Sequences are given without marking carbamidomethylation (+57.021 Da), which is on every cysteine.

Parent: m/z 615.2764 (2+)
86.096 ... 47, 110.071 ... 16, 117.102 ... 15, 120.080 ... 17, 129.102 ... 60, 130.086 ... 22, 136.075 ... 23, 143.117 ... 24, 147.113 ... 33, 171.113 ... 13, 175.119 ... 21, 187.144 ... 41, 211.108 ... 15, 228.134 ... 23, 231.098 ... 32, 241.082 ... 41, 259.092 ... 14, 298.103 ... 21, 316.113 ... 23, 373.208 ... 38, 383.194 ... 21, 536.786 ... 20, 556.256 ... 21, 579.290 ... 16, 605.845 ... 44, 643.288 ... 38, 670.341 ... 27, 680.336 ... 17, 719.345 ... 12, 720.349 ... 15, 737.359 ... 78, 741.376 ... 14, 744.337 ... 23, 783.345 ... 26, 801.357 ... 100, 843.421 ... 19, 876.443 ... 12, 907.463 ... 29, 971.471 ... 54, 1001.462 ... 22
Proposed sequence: EEGLGTSYM(ox)AR
Assignment confidence: secure, 99%
Mods: oxidation on M9
Molecular formula: C50H80N14O20S
Calculated mass: 1228.5394 Da
Error: -0.9 ppm
Protein match: Beta-ketoacyl-[acyl-carrier-protein] synthase III (fabH, A0A2A6EH02)
Residues: 50-60
Order not fixed by the main ion series: Y8-A10
Interpreted peaks:
86.096 → L/I immonium
136.075 → Y immonium
143.117 → int GL-CO
171.113 → int GL
175.119 → y_1
228.134 → int GLG
231.098 → a_2
241.082 → b_2-H2O
259.092 → b_2
298.103 → b_3-H2O
316.113 → b_3
556.256 → y_4
579.290 → y_5-CH4SO
643.288 → y_5
680.336 → y_6-CH4SO
737.359 → y_7-CH4SO
744.337 → y_6
783.345 → y_7-H2O
801.357 → y_7
907.463 → y_9-CH4SO
971.471 → y_9

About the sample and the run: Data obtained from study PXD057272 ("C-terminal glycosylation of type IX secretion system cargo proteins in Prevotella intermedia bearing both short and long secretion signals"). Organism(s): Prevotella intermedia ATCC 25611 = DSM 20706. Proteins were cut into peptides with trypsin. These spectra were measured on Orbitrap Fusion Lumos.